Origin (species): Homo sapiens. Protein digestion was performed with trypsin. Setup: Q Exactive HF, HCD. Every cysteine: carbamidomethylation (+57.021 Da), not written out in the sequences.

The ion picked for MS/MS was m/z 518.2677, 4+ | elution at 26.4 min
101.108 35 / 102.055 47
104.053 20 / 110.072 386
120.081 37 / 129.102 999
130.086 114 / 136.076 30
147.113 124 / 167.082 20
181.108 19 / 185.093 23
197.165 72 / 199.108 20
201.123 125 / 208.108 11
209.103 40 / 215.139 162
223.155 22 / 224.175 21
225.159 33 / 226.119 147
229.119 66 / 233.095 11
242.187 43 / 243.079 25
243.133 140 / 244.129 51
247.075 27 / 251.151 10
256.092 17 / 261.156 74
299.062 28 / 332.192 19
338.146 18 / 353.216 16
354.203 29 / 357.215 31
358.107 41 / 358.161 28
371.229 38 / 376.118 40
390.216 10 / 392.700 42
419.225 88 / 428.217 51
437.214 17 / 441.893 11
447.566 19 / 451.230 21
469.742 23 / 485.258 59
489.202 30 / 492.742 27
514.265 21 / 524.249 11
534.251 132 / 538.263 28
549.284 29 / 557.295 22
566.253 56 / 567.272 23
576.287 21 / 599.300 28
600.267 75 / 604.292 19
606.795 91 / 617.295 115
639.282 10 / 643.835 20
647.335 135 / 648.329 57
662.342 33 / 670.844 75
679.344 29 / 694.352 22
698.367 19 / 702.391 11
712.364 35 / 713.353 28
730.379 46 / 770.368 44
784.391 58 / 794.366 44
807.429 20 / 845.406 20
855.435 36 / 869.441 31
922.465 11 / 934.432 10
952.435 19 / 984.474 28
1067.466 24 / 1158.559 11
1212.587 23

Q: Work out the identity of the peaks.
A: {"129.10": "y1-H2O", "110.07": "imm. H", "215.14": "internal-LE-CO", "243.13": "internal-LE", "647.34": "y6", "534.25": "y5", "201.12": "internal-DL-CO", "147.11": "y1", "617.30": "b5", "130.09": "y1-NH3", "606.80": "y11 2+", "419.23": "y4", "670.84": "y12 2+", "600.27": "b5-NH3", "261.16": "y2", "229.12": "internal-DL", "485.26": "y13 3+", "784.39": "y7", "244.13": "y2-NH3", "428.22": "y8 2+", "102.06": "imm. E", "730.38": "b6", "242.19": "b2", "392.70": "y7 2+", "358.11": "internal-EMD-H2O", "376.12": "internal-EMD", "209.10": "internal-AH", "371.23": "b3", "855.44": "y8", "101.11": "a1", "712.36": "b12 2+", "225.16": "b2-NH3", "357.22": "internal-DLK", "489.20": "internal-LEMD", "354.20": "b3-NH3", "549.28": "y10 2+", "713.35": "b6-NH3", "984.47": "y9", "358.16": "internal-DLE", "492.74": "y9 2+", "247.08": "internal-MD", "1212.59": "y11", "223.16": "internal-HI-CO", "224.18": "b2-H2O", "451.23": "internal-LEAH", "643.84": "b11 2+", "104.05": "imm. M", "447.57": "y12 3+", "332.19": "y3", "181.11": "internal-AH-CO", "338.15": "internal-EAH", "437.21": "internal-AHID", "353.22": "b3-H2O", "251.15": "internal-HI"}

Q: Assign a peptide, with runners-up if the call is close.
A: KLEMDLKDLEAHIDSANK
Conf.: 99%

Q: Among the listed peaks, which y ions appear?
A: y1, y2, y3, y4, y5, y6, y7, y8, y9, y10, y11, y12 and y13.

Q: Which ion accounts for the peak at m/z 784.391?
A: For m/z 784.391, the assignment is y7: the last 7 residues (HIDSANK), charge 1+.